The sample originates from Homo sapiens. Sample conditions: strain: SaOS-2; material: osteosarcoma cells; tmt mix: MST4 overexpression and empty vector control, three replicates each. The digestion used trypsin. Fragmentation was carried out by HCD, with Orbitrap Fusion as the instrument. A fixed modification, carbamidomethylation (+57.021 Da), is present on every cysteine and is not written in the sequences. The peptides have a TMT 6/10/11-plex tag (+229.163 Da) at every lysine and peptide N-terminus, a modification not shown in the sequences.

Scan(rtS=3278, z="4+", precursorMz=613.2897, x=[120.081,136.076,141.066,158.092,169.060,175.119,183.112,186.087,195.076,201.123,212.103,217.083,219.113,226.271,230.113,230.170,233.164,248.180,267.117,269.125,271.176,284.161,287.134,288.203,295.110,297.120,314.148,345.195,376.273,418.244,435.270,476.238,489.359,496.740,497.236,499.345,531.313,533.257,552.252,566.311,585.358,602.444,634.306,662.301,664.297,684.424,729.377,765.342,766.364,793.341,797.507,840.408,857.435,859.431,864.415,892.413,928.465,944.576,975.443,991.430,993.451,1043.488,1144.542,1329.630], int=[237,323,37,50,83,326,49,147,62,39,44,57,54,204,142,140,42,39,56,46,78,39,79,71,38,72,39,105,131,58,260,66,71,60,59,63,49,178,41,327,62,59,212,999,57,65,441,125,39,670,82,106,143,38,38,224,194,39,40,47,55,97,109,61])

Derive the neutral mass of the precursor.
Subtract 1.00728 from the m/z and multiply the result by 4: 2449.130 Da.

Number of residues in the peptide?
19 residues long.

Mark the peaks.
| m/z | ion |
|---|---|
| 662.301 | b_4+ |
| 793.341 | b_5+ |
| 729.377 | y_5+ |
| 566.311 | y_4+ |
| 175.119 | y_1+ |
| 136.076 | immonium Y |
| 435.270 | y_3+ |
| 120.081 | immonium F |
| 892.413 | b_6+ |
| 634.306 | a_4+ |
| 928.465 | y_7+ |
| 533.257 | b_3+ |
| 186.087 | int(QG) |
| 857.435 | y_6+ |
| 230.113 | int(TQ) |
| 230.170 | whole tag |
| 765.342 | a_5+ |
| 1144.542 | y_9+ |
| 840.408 | y_6-NH3+ |
| 345.195 | b_1+ |
| 1043.488 | y_8+ |
| 287.134 | int(TQG) |
| 271.176 | y_2-NH3+ |
| 288.203 | y_2+ |
| 476.238 | b_2+ |
| 1329.630 | y_11+ |
| 418.244 | y_3-NH3+ |
| 217.083 | int(TD) |
| 267.117 | int(YM-CO) |
| 993.451 | b_7+ |
| 158.092 | y_1-NH3+ |
| 183.112 | int(VT-H2O) |
| 269.125 | int(TQG-H2O) |
| 212.103 | int(TQ-H2O) |
| 975.443 | b_7-H2O+ |
| 314.148 | int(QGQ) |
| 201.123 | int(VT) |
| 864.415 | a_6+ |
| 295.110 | int(YM) |

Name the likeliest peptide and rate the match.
{"DMGEMVTQGQTDAQYMFLR": "99%"}

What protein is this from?
Spectrin beta chain, non-erythrocytic 1 (SPTBN1, Q01082), residues 1123 to 1141.

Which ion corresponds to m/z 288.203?
m/z 288.203 = y_2+; the last 2 residues (LR), charge 1+.

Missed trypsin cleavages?
No, none.